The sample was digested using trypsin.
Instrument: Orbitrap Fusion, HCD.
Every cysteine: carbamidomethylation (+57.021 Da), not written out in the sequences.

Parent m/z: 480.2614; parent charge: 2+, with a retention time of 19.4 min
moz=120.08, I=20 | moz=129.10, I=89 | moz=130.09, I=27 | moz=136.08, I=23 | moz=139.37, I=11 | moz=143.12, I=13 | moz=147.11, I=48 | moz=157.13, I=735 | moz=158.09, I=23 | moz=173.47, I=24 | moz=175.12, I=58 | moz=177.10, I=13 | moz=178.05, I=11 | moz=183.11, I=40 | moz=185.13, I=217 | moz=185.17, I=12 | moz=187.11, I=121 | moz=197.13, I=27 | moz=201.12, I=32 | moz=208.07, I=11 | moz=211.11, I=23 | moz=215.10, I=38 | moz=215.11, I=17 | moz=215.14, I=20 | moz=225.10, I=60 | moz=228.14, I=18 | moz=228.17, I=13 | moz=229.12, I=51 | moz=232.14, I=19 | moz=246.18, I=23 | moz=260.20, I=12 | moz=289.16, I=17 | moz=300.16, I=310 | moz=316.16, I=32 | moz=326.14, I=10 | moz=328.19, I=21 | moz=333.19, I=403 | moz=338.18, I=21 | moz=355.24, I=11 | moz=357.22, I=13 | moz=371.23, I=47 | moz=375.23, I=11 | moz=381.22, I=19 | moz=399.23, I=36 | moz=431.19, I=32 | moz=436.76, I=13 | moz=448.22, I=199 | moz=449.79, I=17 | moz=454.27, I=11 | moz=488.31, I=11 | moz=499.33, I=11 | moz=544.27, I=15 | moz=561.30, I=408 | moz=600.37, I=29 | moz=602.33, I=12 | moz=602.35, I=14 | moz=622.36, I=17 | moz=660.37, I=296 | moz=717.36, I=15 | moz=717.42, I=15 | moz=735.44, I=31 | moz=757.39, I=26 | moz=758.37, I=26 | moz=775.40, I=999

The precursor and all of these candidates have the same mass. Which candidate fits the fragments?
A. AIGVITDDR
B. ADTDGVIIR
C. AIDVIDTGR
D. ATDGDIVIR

C. The matched b and y ions number 3 for A, 1 for B, 10 for C and 1 for D.

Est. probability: 99%
Matched peaks:
* 157.13 = a2
* 158.09 = y1-NH3
* 175.12 = y1
* 185.13 = b2
* 187.11 = internal-DV-CO
* 201.12 = internal-ID-CO
* 215.10 = internal-DV
* 215.11 = y2-NH3
* 229.12 = internal-ID
* 232.14 = y2
* 300.16 = b3
* 316.16 = y3-NH3
* 328.19 = internal-IDV
* 333.19 = y3
* 371.23 = a4
* 381.22 = b4-H2O
* 399.23 = b4
* 431.19 = y4-NH3
* 448.22 = y4
* 544.27 = y5-NH3
* 561.30 = y5
* 660.37 = y6
* 757.39 = y7-H2O
* 758.37 = y7-NH3
* 775.40 = y7